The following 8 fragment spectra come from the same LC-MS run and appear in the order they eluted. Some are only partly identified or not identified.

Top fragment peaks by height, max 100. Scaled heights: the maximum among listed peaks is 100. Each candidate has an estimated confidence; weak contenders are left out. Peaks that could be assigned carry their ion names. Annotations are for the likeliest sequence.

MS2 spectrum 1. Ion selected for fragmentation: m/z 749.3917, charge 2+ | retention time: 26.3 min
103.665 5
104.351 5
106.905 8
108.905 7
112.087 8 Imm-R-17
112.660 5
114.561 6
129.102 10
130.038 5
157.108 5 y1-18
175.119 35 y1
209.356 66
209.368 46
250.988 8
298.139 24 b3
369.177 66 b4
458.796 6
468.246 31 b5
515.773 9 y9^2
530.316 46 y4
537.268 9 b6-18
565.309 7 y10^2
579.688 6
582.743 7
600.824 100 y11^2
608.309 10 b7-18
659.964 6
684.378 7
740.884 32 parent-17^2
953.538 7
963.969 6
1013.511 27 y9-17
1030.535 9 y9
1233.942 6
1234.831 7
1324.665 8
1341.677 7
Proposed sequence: (+26.02)-VGDAVSAQVDAQRR
Estimated probability: 40%
Also possible: something unlisted (prob. 60%)

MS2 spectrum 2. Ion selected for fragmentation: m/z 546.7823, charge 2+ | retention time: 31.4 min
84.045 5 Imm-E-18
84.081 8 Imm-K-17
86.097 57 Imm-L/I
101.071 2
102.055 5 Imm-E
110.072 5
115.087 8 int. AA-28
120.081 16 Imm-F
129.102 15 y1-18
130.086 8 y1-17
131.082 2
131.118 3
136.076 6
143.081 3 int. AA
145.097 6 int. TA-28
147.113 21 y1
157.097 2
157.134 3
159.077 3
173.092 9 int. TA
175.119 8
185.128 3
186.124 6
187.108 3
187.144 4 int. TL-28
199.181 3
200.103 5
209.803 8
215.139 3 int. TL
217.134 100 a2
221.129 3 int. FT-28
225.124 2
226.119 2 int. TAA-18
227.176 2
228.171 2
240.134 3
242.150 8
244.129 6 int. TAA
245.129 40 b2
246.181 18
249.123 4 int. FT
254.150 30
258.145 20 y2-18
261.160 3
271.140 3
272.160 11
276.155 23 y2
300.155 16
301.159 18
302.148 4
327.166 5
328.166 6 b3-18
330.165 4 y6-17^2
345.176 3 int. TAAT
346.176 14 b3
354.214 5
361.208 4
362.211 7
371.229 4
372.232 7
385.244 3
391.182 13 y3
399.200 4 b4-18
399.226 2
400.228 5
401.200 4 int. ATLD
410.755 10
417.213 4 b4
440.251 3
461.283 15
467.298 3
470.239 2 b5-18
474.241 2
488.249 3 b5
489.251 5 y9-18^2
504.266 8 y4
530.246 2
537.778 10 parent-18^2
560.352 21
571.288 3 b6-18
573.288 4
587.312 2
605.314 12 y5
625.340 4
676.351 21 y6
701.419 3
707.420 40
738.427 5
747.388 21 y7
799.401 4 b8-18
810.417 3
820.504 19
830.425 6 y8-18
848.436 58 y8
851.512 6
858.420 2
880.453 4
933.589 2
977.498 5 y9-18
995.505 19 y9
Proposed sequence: PFTAATLDEK
Estimated probability: 99%
Error: +0.1 ppm

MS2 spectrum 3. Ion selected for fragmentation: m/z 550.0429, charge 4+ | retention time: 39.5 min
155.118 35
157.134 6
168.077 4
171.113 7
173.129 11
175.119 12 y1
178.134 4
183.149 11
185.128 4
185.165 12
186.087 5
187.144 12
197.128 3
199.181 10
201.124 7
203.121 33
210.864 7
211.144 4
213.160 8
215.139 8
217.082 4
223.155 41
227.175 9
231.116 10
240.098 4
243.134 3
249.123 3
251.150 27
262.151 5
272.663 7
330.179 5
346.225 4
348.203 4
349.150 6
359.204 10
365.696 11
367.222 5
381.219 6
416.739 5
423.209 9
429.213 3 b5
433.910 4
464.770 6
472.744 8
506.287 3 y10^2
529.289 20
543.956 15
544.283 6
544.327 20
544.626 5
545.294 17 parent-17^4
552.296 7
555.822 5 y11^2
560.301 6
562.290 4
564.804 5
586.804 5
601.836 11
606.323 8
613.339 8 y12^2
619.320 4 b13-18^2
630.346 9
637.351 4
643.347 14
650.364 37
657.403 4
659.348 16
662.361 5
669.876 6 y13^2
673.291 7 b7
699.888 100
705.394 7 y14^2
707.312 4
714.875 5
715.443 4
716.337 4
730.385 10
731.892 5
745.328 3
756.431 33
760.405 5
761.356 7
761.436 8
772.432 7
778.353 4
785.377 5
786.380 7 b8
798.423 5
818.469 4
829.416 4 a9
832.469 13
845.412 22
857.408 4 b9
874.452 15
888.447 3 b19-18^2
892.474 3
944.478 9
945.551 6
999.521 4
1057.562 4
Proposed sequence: RGSAGEDLAIDVALAGPAEARR picked at isotope +2
Estimated probability: 65%
Also possible: something unlisted (prob. 35%)

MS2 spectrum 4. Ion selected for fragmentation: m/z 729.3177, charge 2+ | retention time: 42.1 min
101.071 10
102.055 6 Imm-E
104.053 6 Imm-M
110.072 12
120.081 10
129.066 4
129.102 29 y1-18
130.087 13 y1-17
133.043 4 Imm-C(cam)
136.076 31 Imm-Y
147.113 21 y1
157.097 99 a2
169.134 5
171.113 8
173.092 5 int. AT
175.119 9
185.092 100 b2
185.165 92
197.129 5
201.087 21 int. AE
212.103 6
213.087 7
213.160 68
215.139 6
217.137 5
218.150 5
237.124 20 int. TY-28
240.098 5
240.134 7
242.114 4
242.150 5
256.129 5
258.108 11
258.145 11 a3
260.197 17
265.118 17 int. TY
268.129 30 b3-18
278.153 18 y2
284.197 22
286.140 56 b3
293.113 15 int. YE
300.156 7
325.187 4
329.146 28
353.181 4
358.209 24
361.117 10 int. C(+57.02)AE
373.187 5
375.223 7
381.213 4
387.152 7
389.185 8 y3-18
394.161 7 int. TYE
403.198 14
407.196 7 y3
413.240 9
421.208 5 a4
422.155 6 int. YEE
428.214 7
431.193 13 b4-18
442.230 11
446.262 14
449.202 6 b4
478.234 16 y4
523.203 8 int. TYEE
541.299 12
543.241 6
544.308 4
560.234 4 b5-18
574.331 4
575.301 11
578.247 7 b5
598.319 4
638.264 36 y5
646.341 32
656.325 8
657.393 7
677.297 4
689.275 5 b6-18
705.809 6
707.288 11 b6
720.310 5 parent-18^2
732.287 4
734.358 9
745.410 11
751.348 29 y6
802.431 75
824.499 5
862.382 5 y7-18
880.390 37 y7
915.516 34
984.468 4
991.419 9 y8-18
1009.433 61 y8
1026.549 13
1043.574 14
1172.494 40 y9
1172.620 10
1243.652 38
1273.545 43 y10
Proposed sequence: (+26.02)-SATYEEIC(+57.02)AEMK
Estimated probability: 75%
Also possible: something unlisted (prob. 25%)

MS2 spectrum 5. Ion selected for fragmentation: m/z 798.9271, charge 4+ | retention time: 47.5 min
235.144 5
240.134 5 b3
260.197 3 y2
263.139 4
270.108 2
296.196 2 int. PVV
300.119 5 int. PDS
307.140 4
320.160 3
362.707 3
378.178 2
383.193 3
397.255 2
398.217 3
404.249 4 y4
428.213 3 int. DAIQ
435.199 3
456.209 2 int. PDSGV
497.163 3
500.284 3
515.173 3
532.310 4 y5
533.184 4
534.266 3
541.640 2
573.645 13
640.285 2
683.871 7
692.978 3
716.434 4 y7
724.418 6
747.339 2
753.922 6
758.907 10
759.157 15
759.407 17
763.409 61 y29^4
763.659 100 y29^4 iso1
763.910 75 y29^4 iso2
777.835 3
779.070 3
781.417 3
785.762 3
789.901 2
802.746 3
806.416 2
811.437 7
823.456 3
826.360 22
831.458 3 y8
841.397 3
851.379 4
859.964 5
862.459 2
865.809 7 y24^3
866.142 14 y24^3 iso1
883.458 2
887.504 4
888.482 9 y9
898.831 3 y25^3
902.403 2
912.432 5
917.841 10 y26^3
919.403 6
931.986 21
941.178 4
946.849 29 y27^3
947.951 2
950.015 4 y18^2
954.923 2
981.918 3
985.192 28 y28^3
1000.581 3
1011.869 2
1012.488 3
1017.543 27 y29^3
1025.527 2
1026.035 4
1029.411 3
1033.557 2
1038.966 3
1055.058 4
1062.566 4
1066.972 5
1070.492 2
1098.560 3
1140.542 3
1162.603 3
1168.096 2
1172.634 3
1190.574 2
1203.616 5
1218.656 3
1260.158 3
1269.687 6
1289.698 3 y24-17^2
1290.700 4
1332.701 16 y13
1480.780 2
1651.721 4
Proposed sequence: AAPDSGVQIVAREPVVRN(+0.98)TTEIGDAIQGSIK
Estimated probability: 80%
Also possible: something unlisted (prob. 20%)

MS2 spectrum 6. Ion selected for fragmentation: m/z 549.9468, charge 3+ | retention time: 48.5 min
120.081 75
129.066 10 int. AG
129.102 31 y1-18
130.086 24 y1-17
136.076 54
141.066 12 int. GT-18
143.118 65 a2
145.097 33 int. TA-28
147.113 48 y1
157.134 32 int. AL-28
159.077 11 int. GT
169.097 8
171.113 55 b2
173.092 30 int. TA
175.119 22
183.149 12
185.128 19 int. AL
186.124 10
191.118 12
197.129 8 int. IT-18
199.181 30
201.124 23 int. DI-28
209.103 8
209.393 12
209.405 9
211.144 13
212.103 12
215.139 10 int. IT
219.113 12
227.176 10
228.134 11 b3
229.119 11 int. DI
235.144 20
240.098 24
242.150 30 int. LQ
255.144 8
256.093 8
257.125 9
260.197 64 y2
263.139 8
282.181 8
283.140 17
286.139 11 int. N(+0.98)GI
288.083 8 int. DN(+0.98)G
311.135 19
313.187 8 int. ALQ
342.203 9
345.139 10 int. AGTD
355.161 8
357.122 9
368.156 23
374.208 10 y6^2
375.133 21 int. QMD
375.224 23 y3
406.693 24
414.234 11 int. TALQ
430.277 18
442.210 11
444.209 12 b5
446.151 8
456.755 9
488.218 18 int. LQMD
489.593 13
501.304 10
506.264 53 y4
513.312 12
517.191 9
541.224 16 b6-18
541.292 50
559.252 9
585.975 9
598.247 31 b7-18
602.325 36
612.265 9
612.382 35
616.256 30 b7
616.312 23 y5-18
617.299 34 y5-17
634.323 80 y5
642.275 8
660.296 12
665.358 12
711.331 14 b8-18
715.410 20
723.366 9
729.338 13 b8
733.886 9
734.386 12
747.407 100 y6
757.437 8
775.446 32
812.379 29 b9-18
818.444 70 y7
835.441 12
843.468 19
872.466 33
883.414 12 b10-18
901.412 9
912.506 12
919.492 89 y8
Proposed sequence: VAGTDN(+0.98)GITALQMDIK
Estimated probability: 95%
Error: +0.0 ppm

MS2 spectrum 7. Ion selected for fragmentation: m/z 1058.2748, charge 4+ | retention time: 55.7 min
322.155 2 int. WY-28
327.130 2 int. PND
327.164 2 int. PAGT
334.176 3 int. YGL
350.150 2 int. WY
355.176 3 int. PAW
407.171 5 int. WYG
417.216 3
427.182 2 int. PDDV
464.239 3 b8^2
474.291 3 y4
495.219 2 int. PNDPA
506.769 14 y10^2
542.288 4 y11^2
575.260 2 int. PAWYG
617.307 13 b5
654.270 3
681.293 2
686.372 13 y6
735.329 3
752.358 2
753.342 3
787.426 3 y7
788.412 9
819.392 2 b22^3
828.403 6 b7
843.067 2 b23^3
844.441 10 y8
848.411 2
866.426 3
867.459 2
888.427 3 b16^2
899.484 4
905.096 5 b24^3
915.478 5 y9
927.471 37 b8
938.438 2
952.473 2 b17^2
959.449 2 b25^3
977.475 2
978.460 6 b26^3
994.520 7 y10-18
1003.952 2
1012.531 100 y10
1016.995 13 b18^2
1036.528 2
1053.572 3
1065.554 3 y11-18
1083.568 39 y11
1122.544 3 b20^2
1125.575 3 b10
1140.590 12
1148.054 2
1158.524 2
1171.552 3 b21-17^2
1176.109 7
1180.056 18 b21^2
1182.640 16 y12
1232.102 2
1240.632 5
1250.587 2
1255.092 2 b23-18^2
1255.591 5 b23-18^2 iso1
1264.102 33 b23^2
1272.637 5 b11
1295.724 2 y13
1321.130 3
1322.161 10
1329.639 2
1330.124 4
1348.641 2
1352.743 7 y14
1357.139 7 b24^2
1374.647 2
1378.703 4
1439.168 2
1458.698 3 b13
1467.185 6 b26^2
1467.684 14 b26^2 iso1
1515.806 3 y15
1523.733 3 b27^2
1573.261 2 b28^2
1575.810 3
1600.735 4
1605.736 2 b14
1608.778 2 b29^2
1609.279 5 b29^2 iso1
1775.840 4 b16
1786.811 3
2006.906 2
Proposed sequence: RLESMPNVPTFGEM(+15.99)GLKEPNDPAWYGLVAPAGTPDDVIK picked at isotope +2
Estimated probability: 99%

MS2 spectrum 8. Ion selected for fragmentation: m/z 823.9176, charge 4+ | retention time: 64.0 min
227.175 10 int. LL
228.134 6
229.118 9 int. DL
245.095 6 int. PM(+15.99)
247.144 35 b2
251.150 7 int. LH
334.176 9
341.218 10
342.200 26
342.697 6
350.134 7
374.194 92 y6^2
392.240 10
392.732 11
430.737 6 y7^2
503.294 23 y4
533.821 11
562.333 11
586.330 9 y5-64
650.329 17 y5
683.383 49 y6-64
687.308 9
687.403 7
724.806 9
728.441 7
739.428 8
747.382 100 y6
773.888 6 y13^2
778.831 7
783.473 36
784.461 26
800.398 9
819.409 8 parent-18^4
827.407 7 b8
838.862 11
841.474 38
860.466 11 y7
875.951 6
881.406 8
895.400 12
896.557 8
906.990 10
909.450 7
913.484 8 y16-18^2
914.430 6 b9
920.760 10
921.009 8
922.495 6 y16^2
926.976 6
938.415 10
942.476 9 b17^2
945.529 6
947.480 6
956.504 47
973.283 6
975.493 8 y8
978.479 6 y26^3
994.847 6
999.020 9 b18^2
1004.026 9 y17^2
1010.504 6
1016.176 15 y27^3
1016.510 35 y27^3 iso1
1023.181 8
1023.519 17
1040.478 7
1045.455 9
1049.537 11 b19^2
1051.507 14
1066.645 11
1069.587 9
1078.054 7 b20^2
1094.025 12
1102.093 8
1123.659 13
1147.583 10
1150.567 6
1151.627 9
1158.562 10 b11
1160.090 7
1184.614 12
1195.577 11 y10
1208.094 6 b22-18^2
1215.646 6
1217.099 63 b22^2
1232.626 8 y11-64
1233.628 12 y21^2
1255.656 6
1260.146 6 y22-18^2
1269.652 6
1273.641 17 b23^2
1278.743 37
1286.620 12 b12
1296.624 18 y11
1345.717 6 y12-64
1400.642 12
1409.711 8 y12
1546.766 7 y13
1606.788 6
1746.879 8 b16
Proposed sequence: FVLSN(+0.98)GHASMLQYALLHLTGYDLPM(+15.99)SQLR
Estimated probability: 90%
Error: -0.2 ppm

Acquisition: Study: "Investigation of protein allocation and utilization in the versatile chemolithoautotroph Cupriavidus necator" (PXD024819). Derived from Cupriavidus necator H16. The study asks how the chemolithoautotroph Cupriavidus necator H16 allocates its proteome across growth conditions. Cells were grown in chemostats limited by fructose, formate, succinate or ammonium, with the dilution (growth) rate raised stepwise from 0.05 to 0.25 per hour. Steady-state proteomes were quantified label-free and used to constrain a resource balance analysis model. The protease here was trypsin. Spectra were recorded on Q Exactive HF using HCD fragmentation.